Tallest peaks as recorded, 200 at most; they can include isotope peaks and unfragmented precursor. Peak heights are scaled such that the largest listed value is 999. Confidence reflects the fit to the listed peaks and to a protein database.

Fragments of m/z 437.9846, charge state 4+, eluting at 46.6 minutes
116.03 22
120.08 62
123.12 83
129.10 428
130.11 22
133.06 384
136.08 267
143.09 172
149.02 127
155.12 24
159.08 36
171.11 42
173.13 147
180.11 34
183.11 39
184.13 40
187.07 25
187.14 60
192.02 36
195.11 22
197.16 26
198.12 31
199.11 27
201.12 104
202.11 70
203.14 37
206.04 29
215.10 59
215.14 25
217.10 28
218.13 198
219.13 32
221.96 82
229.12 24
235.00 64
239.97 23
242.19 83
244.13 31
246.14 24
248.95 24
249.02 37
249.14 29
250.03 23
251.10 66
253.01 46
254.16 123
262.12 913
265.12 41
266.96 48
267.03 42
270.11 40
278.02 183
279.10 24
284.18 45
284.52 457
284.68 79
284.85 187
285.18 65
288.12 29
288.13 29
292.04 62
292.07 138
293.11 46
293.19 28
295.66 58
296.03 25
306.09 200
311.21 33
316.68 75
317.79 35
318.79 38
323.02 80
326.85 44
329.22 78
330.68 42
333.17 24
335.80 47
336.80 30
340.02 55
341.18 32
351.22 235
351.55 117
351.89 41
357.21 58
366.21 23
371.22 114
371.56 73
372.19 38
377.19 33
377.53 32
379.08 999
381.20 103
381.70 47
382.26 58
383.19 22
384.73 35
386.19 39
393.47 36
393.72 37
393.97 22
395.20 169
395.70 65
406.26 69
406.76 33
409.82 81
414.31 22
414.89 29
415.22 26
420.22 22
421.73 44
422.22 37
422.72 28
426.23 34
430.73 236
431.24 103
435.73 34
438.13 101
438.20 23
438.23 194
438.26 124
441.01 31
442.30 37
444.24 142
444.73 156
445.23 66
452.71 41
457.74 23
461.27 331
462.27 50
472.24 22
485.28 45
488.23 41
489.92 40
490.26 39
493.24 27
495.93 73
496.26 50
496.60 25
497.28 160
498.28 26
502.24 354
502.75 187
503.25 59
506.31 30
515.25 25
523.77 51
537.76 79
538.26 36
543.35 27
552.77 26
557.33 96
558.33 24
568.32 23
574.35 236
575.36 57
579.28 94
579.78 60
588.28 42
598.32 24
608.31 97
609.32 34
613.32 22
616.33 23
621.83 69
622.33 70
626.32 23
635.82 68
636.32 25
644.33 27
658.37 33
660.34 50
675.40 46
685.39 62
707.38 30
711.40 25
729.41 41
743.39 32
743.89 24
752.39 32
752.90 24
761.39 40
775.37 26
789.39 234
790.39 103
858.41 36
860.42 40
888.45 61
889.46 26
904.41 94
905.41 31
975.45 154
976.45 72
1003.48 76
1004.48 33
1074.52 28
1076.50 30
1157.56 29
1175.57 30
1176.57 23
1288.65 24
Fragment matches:
y1 +N	133.06
y2 +L	246.14
y3 +S	333.17
y4 +K	461.27
y5 +L	574.35
y6 +T	675.40
b2 +RP	254.16
b3 +K	382.26
b4 +D	497.28
b4^2+	249.14
b5 +Y	660.34
b5^2+	330.68
b6 +E	789.39
b6^2+	395.20
b7 +V	888.45
b7^2+	444.73
b8 +D	1003.48
b8^2+	502.24
b9 +A	1074.52
b9^2+	537.76
b10 +T	1175.57
b10^2+	588.28
b11 +L	1288.65
b13^2+ +KS	752.39
y1-NH3	116.03
y2-NH3	229.12
y4-NH3	444.24
y5-NH3	557.33
y6-NH3	658.37
y7-NH3	729.41
b6-H2O^2+	386.19
b7-H2O^2+	435.73
b8-H2O^2+	493.24
b10-H2O	1157.56
b10-H2O^2+	579.28
b11-H2O^2+	635.82
b13-H2O^2+	743.39
a6	761.39
int. DAT-H2O	270.11
int. DAT	288.12
int. LKS-H2O	311.21
int. LKS	329.22
int. PKD	341.18
int. LKSL	442.30
imm(Y)	136.08
b6^2+ M+1	395.70
b7^2+ M+1	445.23
y4 M+1	462.27
b4 M+1	498.28
b8^2+ M+1	502.75
b8^2+ M+2	503.25
b9^2+ M+1	538.26
y5-NH3 M+1	558.33
y5 M+1	575.36
b10-H2O^2+ M+1	579.78
b11-H2O^2+ M+1	636.32
b13-H2O^2+ M+1	743.89
b6 M+1	790.39
b7 M+1	889.46
b8 M+1	1004.48
b10 M+1	1176.57
Possible sequences:
- RPKDYEVDATLKSLN	very high, 99%
Modifications: none | Chemical formula: C76H125N21O26 | Calculated mass: 1747.9105 Da | Bonds covered: 13 of 14 | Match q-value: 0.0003 | Source protein: Collagen alpha-2(I) chain (COL1A2, P08123) | Position in protein: 1129-1143

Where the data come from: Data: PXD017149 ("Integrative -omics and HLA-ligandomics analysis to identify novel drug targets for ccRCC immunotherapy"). Species of origin: Homo sapiens. Experimental condition: material: tumor tissue; clinical group: clear cell renal cell carcinoma; extract: HLA class II peptides (Tü39 and L243 immunoprecipitation). Enzyme field: none; sample not digested. The measurements used LTQ Orbitrap as the mass spectrometer and HCD for fragmentation.